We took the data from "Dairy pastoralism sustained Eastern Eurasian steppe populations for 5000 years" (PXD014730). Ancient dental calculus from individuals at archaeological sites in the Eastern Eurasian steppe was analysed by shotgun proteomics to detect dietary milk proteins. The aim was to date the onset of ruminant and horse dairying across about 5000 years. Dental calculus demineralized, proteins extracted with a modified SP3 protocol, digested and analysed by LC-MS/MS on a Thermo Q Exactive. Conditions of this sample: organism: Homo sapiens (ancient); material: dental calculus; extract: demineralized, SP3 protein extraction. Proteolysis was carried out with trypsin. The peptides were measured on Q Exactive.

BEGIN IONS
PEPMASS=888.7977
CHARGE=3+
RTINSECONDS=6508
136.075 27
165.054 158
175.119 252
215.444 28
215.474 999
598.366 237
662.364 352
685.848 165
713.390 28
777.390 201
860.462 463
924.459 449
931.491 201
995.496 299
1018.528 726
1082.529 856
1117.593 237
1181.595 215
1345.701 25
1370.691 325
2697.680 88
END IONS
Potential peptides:
#1 IEKPQAVDNLFDIVSAFDGIM[Oxidation]VAR	90%
Mods: oxidation on M21 | Chemical formula: C119H190N30O37S | Calculated monoisotopic mass: 2663.3629 Da | Error: +3.1 ppm | Intensity explained: 72% | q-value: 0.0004 | Neutral mass: 2663.371 Da
Interpreted peaks:
- 175.119: y1
- 598.366: y6-CH4SO
- 662.364: y6
- 685.848: b12++
- 713.390: y7-CH4SO
- 777.390: y7
- 860.462: y8-CH4SO
- 924.459: y8
- 1018.528: y10-CH4SO
- 1082.529: y10
- 1117.593: y11-CH4SO
- 1181.595: y11
- 1345.701: y13-CH4SO
- 1370.691: b12